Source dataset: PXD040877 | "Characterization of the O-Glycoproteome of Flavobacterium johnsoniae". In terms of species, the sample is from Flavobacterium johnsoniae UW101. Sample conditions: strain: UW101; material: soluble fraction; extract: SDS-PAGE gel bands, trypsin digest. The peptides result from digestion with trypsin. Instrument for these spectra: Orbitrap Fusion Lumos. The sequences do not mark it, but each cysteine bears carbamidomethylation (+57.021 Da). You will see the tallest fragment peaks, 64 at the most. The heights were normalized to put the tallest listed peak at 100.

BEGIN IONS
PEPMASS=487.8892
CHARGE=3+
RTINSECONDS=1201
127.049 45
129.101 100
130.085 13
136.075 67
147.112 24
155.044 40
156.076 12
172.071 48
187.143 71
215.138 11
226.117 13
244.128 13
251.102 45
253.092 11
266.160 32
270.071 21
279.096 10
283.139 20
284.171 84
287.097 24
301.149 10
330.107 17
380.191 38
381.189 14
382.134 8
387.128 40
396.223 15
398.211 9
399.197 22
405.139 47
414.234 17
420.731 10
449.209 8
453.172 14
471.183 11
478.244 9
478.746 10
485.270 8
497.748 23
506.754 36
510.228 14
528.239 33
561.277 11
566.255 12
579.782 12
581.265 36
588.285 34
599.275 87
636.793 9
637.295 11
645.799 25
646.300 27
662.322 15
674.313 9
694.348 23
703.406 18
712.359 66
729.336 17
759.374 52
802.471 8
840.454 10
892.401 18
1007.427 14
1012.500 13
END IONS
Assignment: GNDYGDKLAEDHK
Confidence: almost certain, 99%
Other contenders: none found
Mods: none | Precursor mass error: -5.1 ppm | Explained intensity: 66% | Bond coverage: 11 of 12 | Protein match: Small ribosomal subunit protein uS3 (rpsC, A5FMZ4) | Protein positions: 25-37 | Taxon: Flavobacterium johnsoniae | Peptide ends: one end was not made by the enzyme | Residues whose order the peaks leave open: G1-N2
Labelled peaks: y_1 at 147.112, y_2 at 284.171, y_3 at 399.197, y_4 at 528.239, y_5 at 599.275, y_6 at 712.359, y_7 at 840.454, y_7^2+ at 420.731, y_8^2+ at 478.244, y_9 at 1012.500, y_9^2+ at 506.754, y_10^2+ at 588.285, y_11^2+ at 645.799, b_2 at 172.071, b_3 at 287.097, y_1-H2O at 129.101, y_1-NH3 at 130.085, y_2-H2O at 266.160, y_3-H2O at 381.189, y_4-H2O at 510.228, y_5-H2O at 581.265, y_6-H2O at 694.348, y_9-H2O^2+ at 497.748, y_11-H2O^2+ at 636.793, b_2-NH3 at 155.044, b_3-NH3 at 270.071, internal-DK at 244.128, internal-DY-CO at 251.102, internal-DH at 253.092, internal-DY at 279.096, internal-GDK at 301.149, internal-EDH at 382.134, internal-GDKL at 414.234, internal-AEDH at 453.172, Imm-Y at 136.075, y_8^2+ 13C at 478.746, y_11-H2O^2+ 13C at 637.295, y_11^2+ 13C at 646.300